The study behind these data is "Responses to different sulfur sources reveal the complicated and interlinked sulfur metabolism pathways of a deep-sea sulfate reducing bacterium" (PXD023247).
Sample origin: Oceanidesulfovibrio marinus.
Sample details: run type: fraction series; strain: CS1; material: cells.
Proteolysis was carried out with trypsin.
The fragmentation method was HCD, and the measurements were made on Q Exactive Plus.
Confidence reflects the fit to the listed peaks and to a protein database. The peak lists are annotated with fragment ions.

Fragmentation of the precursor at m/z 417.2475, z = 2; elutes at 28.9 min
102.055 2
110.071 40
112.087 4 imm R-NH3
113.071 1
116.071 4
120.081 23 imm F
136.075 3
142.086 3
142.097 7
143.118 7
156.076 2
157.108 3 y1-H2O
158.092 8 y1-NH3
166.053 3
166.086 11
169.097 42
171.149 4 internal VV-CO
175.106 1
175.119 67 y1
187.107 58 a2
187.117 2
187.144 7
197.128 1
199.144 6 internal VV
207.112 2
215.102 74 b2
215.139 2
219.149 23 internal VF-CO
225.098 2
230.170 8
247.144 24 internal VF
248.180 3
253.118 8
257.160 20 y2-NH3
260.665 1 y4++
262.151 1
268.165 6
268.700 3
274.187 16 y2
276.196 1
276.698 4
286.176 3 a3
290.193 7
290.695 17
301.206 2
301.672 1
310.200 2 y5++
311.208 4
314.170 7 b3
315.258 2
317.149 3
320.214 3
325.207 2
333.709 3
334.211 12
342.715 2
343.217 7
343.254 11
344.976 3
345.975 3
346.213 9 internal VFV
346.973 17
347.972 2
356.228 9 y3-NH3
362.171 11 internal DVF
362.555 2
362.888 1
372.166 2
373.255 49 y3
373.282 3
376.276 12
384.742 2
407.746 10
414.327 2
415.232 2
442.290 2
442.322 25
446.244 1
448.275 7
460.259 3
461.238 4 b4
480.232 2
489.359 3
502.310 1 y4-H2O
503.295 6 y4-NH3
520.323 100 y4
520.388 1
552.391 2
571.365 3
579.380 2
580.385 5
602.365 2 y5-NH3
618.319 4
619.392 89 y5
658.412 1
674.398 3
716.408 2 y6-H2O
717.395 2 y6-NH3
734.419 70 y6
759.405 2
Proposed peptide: VDVFVVR (secure, 99%)
Modifications: none
Mass error: -0.3 ppm
Intensity explained: 64%
Backbone bonds with an ion: 6 of 6
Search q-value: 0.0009
Residues the ladder does not order: none